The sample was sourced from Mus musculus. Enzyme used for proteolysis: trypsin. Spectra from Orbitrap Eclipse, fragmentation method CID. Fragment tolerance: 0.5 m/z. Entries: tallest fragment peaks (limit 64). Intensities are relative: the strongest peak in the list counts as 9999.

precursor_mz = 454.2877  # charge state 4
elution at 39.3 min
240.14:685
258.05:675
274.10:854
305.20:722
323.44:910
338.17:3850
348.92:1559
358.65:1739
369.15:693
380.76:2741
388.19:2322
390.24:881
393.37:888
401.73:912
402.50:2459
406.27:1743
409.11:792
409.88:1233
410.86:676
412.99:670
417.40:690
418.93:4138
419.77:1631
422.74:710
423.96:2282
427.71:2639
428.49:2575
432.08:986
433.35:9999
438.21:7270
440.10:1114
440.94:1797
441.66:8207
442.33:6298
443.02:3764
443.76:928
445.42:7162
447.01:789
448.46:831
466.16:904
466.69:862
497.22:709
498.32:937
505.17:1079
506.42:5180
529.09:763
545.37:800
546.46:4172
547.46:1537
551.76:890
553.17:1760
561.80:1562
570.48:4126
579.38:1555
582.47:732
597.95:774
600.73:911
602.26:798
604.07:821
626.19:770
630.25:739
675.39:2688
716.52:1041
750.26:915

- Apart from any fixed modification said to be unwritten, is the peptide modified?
  Affirmative: a TMTpro tag on the N-terminus, a TMTpro tag on K6 and a TMTpro tag on K7.

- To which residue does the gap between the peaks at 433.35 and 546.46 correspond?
  A difference of 113.11 is observed; it matches leucine or isoleucine (L/I), residue mass 113.08.

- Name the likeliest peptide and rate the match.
  (tmtpro)-QIEQQK(tmtpro)K(tmtpro) - 95%

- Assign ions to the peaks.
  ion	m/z
b4++	402.50
b1	433.35
y2++	442.33
y3++	506.42
b2	546.46
b2 13C	547.46
y4++	570.48
b3	675.39

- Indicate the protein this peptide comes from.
  V-type proton ATPase subunit E 1 (Atp6v1e1, P50518), residues 63 to 69 (other genes whose proteins hold it: 1).

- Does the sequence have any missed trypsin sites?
  missed=1; after K6.

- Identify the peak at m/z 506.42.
  Peak m/z 506.42 -> y3++: the last 3 residues (QKK), charge 2+.